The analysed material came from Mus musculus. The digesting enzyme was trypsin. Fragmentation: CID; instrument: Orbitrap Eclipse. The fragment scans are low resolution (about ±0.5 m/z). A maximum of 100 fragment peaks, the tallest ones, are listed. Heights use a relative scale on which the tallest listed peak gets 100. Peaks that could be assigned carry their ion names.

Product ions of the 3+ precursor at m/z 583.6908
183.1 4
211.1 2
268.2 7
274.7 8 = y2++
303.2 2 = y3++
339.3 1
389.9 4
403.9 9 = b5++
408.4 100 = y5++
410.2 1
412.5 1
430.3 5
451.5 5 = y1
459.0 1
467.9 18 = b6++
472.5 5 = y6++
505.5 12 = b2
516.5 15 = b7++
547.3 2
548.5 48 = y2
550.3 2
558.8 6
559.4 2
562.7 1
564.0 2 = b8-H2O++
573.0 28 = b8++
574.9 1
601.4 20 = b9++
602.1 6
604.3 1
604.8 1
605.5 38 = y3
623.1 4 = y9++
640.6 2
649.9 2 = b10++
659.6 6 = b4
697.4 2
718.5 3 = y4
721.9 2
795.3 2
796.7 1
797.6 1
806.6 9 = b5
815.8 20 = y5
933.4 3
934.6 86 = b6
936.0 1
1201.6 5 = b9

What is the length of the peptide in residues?
11 amino acid residues.

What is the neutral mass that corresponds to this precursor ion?
Computed: 1748.051 Da. Method: (m/z − 1.00728) × 3.

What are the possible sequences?
[TMTpro]-SLPGFQPIGPK[TMTpro] (confident, 99%)

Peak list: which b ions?
b2, b4, b5, b6, b7, b8, b9 and b10.